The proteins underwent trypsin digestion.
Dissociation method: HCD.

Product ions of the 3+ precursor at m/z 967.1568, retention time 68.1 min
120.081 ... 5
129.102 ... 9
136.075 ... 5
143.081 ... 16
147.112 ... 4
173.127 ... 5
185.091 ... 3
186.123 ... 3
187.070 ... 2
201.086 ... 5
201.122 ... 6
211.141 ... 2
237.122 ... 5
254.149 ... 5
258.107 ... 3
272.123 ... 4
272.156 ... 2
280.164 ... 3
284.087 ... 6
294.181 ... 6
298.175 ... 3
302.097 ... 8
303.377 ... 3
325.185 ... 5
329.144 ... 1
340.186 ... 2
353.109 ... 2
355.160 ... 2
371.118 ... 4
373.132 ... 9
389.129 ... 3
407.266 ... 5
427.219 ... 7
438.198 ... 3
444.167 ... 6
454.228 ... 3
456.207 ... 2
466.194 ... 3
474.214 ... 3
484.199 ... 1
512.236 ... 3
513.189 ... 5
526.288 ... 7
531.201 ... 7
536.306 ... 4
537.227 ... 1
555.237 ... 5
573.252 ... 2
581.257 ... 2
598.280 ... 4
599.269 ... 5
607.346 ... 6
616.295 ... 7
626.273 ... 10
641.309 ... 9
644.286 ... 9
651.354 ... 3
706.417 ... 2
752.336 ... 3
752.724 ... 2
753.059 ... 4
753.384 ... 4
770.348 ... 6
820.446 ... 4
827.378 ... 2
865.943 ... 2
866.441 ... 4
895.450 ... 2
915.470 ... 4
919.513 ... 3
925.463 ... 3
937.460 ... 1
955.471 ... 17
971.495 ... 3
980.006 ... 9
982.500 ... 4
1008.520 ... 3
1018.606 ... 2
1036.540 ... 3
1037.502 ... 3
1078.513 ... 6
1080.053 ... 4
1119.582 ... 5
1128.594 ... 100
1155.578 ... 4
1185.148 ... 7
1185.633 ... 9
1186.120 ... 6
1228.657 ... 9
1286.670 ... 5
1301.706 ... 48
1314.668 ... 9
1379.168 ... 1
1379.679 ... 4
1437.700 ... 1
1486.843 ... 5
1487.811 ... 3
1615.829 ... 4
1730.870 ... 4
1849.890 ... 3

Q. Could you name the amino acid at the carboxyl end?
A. The residue is lysine (K).

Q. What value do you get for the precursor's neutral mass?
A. The m/z less the proton mass (1.00728), all multiplied by 3, is 2898.449 Da.

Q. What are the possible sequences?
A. AAEGDSLPSIEVDEGKPGEVVNVAELFK
Probability: 0.99

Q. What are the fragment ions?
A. 147.112 y1, 294.181 y2, 407.266 y3, 536.306 y4, 607.346 y5, 706.417 y6, 820.446 y7, 919.513 y8, 1018.606 y9, 1301.706 y12, 651.354 y12^2+, 1486.843 y14, 1730.870 y16, 865.943 y16^2+, 915.470 y17^2+, 980.006 y18^2+, 1036.540 y19^2+, 1080.053 y20^2+, 1128.594 y21^2+, 1185.148 y22^2+, 1228.657 y23^2+, 1314.668 y25^2+, 1379.168 y26^2+, 143.081 b2, 272.123 b3, 329.144 b4, 444.167 b5, 531.201 b6, 644.286 b7, 129.102 y1-H2O, 971.495 y18-NH3^2+, 1119.582 y21-H2O^2+, 513.189 b6-H2O, 626.273 b7-H2O, 616.295 a7, 173.127 internal SL-CO, 185.091 internal PS, 186.123 internal GK, 187.070 internal EG, 201.086 internal AE, 201.122 internal SL, 258.107 internal AEG, 280.164 internal SLP-H2O, 284.087 internal EGD-H2O, 298.175 internal SLP, 302.097 internal EGD, 373.132 internal AEGD, 389.129 internal EGDS, 427.219 internal PSIE, 526.288 internal PSIEV, 641.309 internal PSIEVD, 120.081 imm F, 1379.679 y26^2+ 13C